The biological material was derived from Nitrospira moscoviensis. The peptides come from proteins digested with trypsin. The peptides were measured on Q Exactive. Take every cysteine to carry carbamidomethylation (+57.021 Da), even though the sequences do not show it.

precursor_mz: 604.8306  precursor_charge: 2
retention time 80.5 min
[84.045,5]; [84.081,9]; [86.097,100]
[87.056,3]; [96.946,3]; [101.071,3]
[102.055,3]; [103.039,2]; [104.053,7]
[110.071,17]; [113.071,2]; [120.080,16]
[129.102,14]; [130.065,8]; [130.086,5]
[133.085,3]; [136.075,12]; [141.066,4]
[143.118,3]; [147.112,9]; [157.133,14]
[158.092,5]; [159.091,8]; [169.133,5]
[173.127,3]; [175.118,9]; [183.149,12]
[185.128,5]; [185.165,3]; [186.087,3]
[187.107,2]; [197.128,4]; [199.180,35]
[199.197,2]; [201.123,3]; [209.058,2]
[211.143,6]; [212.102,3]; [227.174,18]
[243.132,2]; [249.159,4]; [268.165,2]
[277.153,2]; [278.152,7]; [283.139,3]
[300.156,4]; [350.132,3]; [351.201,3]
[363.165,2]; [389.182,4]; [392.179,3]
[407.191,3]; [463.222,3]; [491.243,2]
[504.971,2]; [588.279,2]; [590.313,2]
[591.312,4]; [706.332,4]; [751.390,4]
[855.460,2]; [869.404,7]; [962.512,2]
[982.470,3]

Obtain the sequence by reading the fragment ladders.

Given a precursor m/z of 604.8306 and a charge of 2+, the neutral mass equals 1207.647 Da.

y ions: C-terminus first, starting mass water plus a proton (19.018):
y1 147.112: +128.094 = K
y2 278.152: +131.040 = M
y3 407.191: +129.039 = E
y5 591.312: +184.121 = a gap that fits A + L/I (order open)
y7 869.404: +278.092 = a gap that fits D + Y, or F + M, or M + M(+15.99) (order open)
Delta mass, final y ion to intact peptide (MH+): 339.25 = a gap of unknown composition

Combined: {339.25}{278.092}{184.121}EMK. These steps give only the mass of each gap.

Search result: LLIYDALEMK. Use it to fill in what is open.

LLI accounts for the 339.25 gap (calc. 339.252).
YD accounts for the 278.092 gap (calc. 278.090).
AL accounts for the 184.121 gap (calc. 184.121).
Whole peptide: calculated 1207.652 Da, measured 1207.647.

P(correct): 0.99
Explained peaks:
- E-H2O immonium, 84.045
- K-NH3 immonium, 84.081
- L/I immonium, 86.097
- E immonium, 102.055
- M immonium, 104.053
- y1-H2O, 129.102
- y1-NH3, 130.086
- Y immonium, 136.075
- y1, 147.112
- internal AL-CO, 157.133
- internal AL, 185.128
- a2, 199.180
- b2, 227.174
- internal LE, 243.132
- internal IY-CO, 249.159
- internal IY, 277.153
- y2, 278.152
- internal DAL, 300.156
- internal YDA, 350.132
- y3-H2O, 389.182
- internal IYD, 392.179
- y3, 407.191
- y5, 591.312
- y7, 869.404